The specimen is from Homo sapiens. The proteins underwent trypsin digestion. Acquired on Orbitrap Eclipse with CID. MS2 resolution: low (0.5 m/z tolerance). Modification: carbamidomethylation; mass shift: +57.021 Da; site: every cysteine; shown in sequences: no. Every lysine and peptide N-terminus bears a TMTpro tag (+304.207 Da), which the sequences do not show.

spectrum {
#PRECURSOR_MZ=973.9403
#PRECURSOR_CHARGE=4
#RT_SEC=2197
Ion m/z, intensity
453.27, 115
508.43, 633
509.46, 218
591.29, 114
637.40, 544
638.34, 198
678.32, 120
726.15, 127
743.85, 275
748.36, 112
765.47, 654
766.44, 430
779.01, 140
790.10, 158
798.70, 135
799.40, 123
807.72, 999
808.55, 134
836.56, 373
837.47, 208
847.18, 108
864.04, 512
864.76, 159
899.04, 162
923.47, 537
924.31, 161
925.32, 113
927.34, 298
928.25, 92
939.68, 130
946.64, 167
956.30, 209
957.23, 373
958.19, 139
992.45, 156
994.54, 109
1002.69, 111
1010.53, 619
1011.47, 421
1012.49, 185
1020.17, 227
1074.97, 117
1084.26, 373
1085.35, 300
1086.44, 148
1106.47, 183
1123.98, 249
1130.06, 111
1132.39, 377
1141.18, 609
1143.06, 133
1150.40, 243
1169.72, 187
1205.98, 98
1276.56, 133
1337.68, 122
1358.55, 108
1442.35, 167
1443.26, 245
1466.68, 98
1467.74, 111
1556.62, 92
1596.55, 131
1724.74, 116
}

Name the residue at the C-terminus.
Lysine, written K.

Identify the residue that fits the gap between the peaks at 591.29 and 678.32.
The separation is 87.03, consistent with serine (S) at residue mass 87.03.

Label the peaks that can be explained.
508.43 y2; 509.46 y2 M+1; 591.29 b4; 637.40 y3; 638.34 y3 M+1; 678.32 b5; 765.47 y4 or b6; 779.01 y12²⁺; 807.72 y13²⁺; 836.56 y5; 837.47 y5 M+1; 864.04 y14²⁺; 923.47 b8; 924.31 b8 M+1; 957.23 y16²⁺; 992.45 b9-H2O; 994.54 y7; 1010.53 b9; 1011.47 b9 M+1; 1084.26 b19²⁺; 1337.68 b12; 1442.35 y24²⁺; 1466.68 b13; 1467.74 y11-H2O

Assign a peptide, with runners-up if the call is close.
GGGDSSASSPTEEEQEQGEIGACSDEGTAQEGK
Probability correct: 0.99

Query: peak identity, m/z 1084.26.
Peak at m/z 1084.26, assigned b19²⁺: the first 19 residues (GGGDSSASSPTEEEQEQGE), charge 2+.

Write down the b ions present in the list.
b4, b5, b8, b9, b12, b13 and b19.

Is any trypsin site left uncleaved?
No missed sites.